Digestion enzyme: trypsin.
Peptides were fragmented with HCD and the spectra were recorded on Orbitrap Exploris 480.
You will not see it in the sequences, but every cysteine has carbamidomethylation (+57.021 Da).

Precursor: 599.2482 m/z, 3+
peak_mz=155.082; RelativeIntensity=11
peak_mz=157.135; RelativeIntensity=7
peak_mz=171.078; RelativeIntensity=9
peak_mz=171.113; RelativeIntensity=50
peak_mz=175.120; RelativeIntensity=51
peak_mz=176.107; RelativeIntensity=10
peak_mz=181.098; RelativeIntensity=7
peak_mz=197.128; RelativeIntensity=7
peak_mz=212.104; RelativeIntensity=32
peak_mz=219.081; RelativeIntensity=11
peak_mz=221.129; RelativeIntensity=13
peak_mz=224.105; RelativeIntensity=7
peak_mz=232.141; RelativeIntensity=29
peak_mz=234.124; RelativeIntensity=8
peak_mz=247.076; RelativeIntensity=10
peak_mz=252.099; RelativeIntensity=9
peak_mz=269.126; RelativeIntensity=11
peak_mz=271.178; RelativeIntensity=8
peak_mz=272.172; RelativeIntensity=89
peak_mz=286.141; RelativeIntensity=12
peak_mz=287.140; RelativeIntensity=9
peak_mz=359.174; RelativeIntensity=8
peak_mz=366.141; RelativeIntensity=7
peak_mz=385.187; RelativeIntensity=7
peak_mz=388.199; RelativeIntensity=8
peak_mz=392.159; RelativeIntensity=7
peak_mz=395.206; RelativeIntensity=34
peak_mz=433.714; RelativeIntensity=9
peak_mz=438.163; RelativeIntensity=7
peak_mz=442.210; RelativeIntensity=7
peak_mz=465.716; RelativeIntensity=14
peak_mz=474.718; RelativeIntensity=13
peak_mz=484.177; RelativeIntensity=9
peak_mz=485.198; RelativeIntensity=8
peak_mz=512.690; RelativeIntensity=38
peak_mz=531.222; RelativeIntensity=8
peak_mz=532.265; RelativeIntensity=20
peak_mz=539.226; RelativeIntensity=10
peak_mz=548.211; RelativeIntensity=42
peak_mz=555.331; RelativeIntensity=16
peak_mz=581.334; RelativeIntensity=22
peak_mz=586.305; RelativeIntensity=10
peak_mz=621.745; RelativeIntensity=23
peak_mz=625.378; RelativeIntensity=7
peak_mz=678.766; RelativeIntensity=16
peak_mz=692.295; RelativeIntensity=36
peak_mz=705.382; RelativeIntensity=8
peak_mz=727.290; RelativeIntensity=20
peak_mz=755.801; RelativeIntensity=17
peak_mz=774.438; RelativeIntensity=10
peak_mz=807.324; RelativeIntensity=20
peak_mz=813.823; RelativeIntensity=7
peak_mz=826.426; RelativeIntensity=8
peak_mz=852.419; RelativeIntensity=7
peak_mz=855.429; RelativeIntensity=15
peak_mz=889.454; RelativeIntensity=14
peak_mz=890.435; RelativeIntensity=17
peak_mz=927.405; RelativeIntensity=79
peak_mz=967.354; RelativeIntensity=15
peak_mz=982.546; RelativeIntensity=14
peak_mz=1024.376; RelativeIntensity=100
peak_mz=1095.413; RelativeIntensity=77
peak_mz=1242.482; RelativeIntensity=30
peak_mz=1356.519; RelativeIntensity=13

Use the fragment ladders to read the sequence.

The precursor ion (m/z 599.2482, charge 3+) has a neutral mass of 1794.723 Da.

Take water plus a proton (19.018) as the start and read the y series from the C-terminus:
y1 175.120: +156.102 = R
y2 232.141: +57.021 = G
y3 395.206: +163.065 = Y
y4 532.265: +137.059 = H
y5 692.295: +160.030 = C(+57.02)
y6 807.324: +115.029 = D
y7 967.354: +160.030 = C(+57.02)
y8 1024.376: +57.022 = G
y9 1095.413: +71.037 = A
y10 1242.482: +147.069 = F
y11 1356.519: +114.037 = N
Step from the final y ion to the whole peptide (MH+): 439.21 = a gap that this step does not resolve

Start at 1.007 (a proton) and follow the b series from the N-terminus:
b2 171.113: +170.106 = possibly A + V, or G + L/I
b3 286.141: +115.028 = D

Between the cleavages of b 286.141 and y 1356.519, by the precursor mass: 154.08 = possibly G + P

Sequence with mass gaps: <170.106>D<154.08>NFAGCDCHYGR.

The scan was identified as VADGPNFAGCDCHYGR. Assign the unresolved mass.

170.106: VA, 170.106 by calculation
154.08: GP, 154.074 by calculation
Peptide mass: 1794.720 Da (calculated).

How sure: 99%
Annotated peaks: {"y8": 1024.376, "y9": 1095.413, "y1": 175.120, "b2": 171.113, "y9^2": 548.211, "y8^2": 512.690, "y5": 692.295, "y3": 395.206, "internal PN": 212.104, "y10": 1242.482, "y2": 232.141, "y10^2": 621.745, "y6": 807.324, "y12^2": 727.290, "y4": 532.265, "y13^2": 755.801, "y11^2": 678.766, "y7": 967.354, "y11": 1356.519, "b3": 286.141, "internal GP": 155.082, "internal GPN": 269.126, "y7^2": 484.177, "internal PNF": 359.174}